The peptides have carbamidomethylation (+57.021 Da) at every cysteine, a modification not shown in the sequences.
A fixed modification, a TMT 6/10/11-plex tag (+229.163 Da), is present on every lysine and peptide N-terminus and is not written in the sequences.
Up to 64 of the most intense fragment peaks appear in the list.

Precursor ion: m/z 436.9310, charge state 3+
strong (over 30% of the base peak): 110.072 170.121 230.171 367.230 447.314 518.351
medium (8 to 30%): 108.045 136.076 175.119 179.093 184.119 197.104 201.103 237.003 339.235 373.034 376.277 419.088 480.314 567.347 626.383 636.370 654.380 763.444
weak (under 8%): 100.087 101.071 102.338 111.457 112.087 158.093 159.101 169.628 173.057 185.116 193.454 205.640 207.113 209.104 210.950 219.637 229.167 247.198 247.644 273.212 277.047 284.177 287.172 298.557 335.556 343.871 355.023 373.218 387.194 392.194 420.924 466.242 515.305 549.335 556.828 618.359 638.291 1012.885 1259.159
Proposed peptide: HLSSHAAK (confidence 99%)
PTMs: only the fixed ones; Elemental formula: C52[13C]8H99N15[15N]2O15; Theoretical neutral mass: 1307.7716 Da; Precursor error: -0.3 ppm; Explained intensity: 57%; Bond coverage: 7 of 7; Source protein: Ketosamine-3-kinase (FN3KRP, Q9HA64); Position in protein: 95-102; Organism: Homo sapiens
Fragment matches:
imm H: 110.072
whole tag: 230.171
b1: 367.230
y3: 518.351
y2: 447.314
y1: 376.277
b4-H2O: 636.370
b3: 567.347
b4: 654.380
b1²⁺: 184.119
a1: 339.235
a4: 626.383
b2: 480.314
b3-H2O: 549.335
internal HA: 209.104
b3²⁺: 284.177

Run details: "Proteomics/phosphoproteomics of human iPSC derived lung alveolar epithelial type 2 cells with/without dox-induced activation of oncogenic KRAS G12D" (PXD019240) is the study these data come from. Taxon: Homo sapiens. Sample details: strain: iPSC line with NKX2-1 GFP and SFTPC tdTomato reporters; material: iPSC-derived alveolar epithelial type 2 cells; genotype: doxycycline-inducible KRAS G12D in AAVS1; extract: whole proteome; tmt mix: doxycycline vs vehicle. enzyme=trypsin. Instrument of acquisition: Q Exactive HF-X. Where isotope peaks gave a fragment's charge, it was converted to its singly charged m/z.